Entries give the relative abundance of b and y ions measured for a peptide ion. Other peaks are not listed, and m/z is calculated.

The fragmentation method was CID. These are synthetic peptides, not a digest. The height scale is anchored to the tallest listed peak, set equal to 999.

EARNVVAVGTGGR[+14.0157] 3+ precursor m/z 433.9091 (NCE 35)
- 189.1346 : 20 (y1)
- 201.0870 : 40 (b2)
- 231.1270 : 10 (y5++)
- 246.1561 : 20 (y2)
- 280.6612 : 80 (y6++)
- 285.6534 : 40 (b5++)
- 303.1775 : 200 (y3)
- 316.1797 : 100 (y7++)
- 335.1876 : 509 (b6++)
- 357.1881 : 180 (b3)
- 365.7140 : 30 (y8++)
- 370.7061 : 450 (b7++)
- 404.2252 : 180 (y4)
- 415.2481 : 160 (y9++)
- 420.2403 : 999 (b8++)
- 448.7511 : 250 (b9++)
- 461.2467 : 609 (y5)
- 471.2310 : 10 (b4)
- 499.2749 : 360 (b10++)
- 527.7856 : 40 (b11++)
- 550.3202 : 10 (y11++)
- 556.2964 : 10 (b12++)
- 560.3151 : 70 (y6)
- 570.2994 : 70 (b5)
- 585.8387 : 40 (y12++)
- 631.3522 : 150 (y7)
- 669.3679 : 160 (b6)
- 740.4050 : 190 (b7)
- 839.4734 : 30 (b8)

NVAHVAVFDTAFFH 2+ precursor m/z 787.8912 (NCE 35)
- 285.1557 : 50 (b3)
- 303.1452 : 110 (y2)
- 346.1979 : 10 (b7++)
- 422.2146 : 210 (b4)
- 450.2136 : 80 (y3)
- 521.2831 : 509 (b5)
- 563.2880 : 20 (b11++)
- 577.2875 : 10 (y10++)
- 592.3202 : 230 (b6)
- 622.2984 : 320 (y5)
- 636.8222 : 50 (b12++)
- 645.8170 : 450 (y11++)
- 681.3355 : 390 (y12++)
- 691.3886 : 280 (b7)
- 730.8697 : 50 (y13++)
- 737.3253 : 140 (y6)
- 838.4570 : 160 (b8)
- 884.3937 : 360 (y7)
- 953.4839 : 280 (b9)
- 983.4622 : 290 (y8)
- 1054.4993 : 999 (y9)
- 1125.5687 : 130 (b11)
- 1153.5676 : 410 (y10)
- 1272.6372 : 230 (b12)
- 1290.6266 : 150 (y11)
- 1361.6637 : 100 (y12)
- 1419.7056 : 320 (b13)

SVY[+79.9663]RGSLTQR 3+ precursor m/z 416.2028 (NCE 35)
- 175.1190 : 50 (y1)
- 187.1077 : 70 (b2)
- 259.1583 : 10 (y4++)
- 293.6229 : 10 (b4++)
- 303.1775 : 50 (y2)
- 322.1336 : 10 (b5++)
- 331.1850 : 30 (y6++)
- 365.6496 : 50 (b6++)
- 404.2252 : 270 (y3)
- 409.2356 : 30 (y7++)
- 472.7155 : 10 (b8++)
- 517.3093 : 50 (y4)
- 530.7504 : 999 (y8++)
- 580.2846 : 30 (y9++)
- 604.3413 : 20 (y5)
- 661.3628 : 10 (y6)

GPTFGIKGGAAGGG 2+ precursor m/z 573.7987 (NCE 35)
- 190.0822 : 57 (y3)
- 256.1292 : 114 (b3)
- 261.1194 : 79 (y4)
- 332.1565 : 45 (y5)
- 389.1779 : 23 (y6)
- 403.1976 : 114 (b4)
- 443.7427 : 68 (b10++)
- 446.1994 : 261 (y7)
- 460.2191 : 91 (b5)
- 479.2613 : 79 (b11++)
- 496.7616 : 91 (y12++)
- 507.7720 : 102 (b12++)
- 536.2827 : 216 (b13++)
- 545.2880 : 624 (y13++)
- 687.3784 : 352 (y9)
- 701.3981 : 182 (b7)
- 744.3999 : 999 (y10)
- 758.4196 : 57 (b8)
- 815.4410 : 91 (b9)
- 886.4781 : 272 (b10)
- 891.4683 : 420 (y11)
- 957.5153 : 386 (b11)
- 992.5160 : 136 (y12)
- 1014.5367 : 68 (b12)

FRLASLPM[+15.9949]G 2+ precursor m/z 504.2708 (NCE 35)
- 223.0747 : 30 (y2)
- 244.6526 : 70 (b4++)
- 304.1768 : 30 (b2)
- 320.1275 : 789 (y3)
- 393.2371 : 70 (b7++)
- 417.2609 : 40 (b3)
- 430.7366 : 10 (y8++)
- 433.2115 : 90 (y4)
- 466.7548 : 470 (b8++)
- 488.2980 : 120 (b4)
- 520.2436 : 30 (y5)
- 575.3300 : 80 (b5)
- 591.2807 : 10 (y6)
- 688.4141 : 999 (b6)
- 704.3647 : 40 (y7)
- 785.4669 : 20 (b7)

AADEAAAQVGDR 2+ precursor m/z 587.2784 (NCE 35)
- 175.1190 : 40 (y1)
- 258.1085 : 80 (b3)
- 290.1459 : 190 (y2)
- 347.1674 : 649 (y3)
- 387.1510 : 150 (b4)
- 394.2065 : 10 (y8++)
- 446.2358 : 589 (y4)
- 458.1881 : 330 (b5)
- 458.7278 : 60 (y9++)
- 516.2413 : 140 (y10++)
- 529.2253 : 470 (b6)
- 551.7598 : 10 (y11++)
- 574.2944 : 440 (y5)
- 600.2624 : 260 (b7)
- 645.3315 : 999 (y6)
- 716.3686 : 879 (y7)
- 728.3210 : 390 (b8)
- 787.4057 : 350 (y8)
- 827.3893 : 569 (b9)
- 884.4108 : 230 (b10)
- 916.4483 : 70 (y9)
- 999.4378 : 70 (b11)
- 1031.4752 : 60 (y10)

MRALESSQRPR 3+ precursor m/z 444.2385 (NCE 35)
- 175.1190 : 50 (y1)
- 272.1717 : 140 (y2)
- 278.6693 : 30 (y4++)
- 288.1489 : 60 (b2)
- 301.1600 : 20 (b5++)
- 322.1854 : 40 (y5++)
- 344.6760 : 10 (b6++)
- 359.1860 : 30 (b3)
- 365.7014 : 999 (y6++)
- 428.2728 : 40 (y3)
- 430.2227 : 60 (y7++)
- 472.2701 : 90 (b4)
- 486.7647 : 50 (y8++)
- 522.2833 : 330 (y9++)
- 530.2719 : 110 (b9++)
- 556.3314 : 30 (y4)
- 578.7982 : 70 (b10++)
- 601.3126 : 430 (b5)
- 688.3447 : 50 (b6)
- 775.3767 : 20 (b7)